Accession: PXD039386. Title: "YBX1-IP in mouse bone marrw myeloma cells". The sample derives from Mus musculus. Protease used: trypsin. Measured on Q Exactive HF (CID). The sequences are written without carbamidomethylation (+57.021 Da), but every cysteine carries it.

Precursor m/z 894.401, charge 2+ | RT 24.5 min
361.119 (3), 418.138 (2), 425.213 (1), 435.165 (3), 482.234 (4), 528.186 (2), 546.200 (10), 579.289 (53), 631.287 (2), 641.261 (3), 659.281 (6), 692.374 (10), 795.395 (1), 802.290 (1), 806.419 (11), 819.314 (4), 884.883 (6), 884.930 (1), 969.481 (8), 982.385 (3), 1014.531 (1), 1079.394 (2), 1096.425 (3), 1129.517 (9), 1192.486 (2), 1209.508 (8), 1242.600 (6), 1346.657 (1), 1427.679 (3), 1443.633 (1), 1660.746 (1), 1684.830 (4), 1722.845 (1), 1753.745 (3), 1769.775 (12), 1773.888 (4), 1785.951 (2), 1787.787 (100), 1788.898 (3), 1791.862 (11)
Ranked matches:
1. CGE[+14.0157]GQLCYNLPGSYR	probable, 90%
Theoretical neutral mass: 1786.7767 Da
Explained intensity: 81%
Backbone bonds with an ion: 10 of 14
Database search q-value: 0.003
Protein's organism: Mus musculus
Neutral mass: 1786.787 Da
Matched peaks: 425.21: y3 +SYR; 482.23: y4 +G; 579.29: y5 +P; 692.37: y6 +L; 806.42: y7 +N; 969.48: y8 +Y; 1129.52: y9 +C; 1242.60: y10 +L; 1427.68: y12 +GQ; 361.12: b3 +CGE[+14.0157]; 418.14: b4 +G; 546.20: b5 +Q; 659.28: b6 +L; 819.31: b7 +C; 982.39: b8 +Y; 1096.43: b9 +N; 1209.51: b10 +L; 528.19: b5-H2O; 802.29: b7-NH3; 1079.39: b9-NH3; 1192.49: b10-NH3; 631.29: a6; 1787.79: precursor